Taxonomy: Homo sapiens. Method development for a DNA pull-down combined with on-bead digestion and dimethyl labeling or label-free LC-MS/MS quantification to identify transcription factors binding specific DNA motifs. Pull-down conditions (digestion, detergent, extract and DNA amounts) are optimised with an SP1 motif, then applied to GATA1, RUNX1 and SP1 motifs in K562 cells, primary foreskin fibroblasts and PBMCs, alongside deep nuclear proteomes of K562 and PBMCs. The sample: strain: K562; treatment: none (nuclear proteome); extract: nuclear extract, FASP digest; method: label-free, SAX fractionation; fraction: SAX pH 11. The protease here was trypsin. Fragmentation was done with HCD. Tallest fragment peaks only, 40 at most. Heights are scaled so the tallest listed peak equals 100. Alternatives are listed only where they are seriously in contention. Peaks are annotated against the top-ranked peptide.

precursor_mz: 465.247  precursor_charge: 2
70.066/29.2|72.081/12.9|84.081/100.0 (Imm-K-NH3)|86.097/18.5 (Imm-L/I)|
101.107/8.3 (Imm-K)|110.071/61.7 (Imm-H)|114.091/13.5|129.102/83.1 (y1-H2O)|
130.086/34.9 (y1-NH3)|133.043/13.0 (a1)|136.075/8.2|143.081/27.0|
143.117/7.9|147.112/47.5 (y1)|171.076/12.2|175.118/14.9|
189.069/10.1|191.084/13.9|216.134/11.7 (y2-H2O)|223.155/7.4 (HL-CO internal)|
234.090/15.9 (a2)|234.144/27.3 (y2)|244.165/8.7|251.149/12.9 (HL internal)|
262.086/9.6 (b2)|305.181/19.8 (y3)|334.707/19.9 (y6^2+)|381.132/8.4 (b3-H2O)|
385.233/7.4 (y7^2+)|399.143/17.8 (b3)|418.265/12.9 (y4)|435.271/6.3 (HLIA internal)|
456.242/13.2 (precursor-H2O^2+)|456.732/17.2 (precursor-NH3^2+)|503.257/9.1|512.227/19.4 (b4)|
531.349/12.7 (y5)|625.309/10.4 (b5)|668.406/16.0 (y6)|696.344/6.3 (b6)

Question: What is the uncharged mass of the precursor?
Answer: A neutral mass of 928.479 Da follows from (m/z − 1.00728) × 2.

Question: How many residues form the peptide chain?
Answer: Its length is 8 residues.

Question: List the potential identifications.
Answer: C(+57.02)THLIASK (99%)

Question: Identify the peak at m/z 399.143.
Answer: m/z 399.143 = b3; the first 3 residues (CTH), charge 1+.

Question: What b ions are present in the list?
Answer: b2, b3, b4, b5 and b6.

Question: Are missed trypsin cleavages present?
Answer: No site was missed.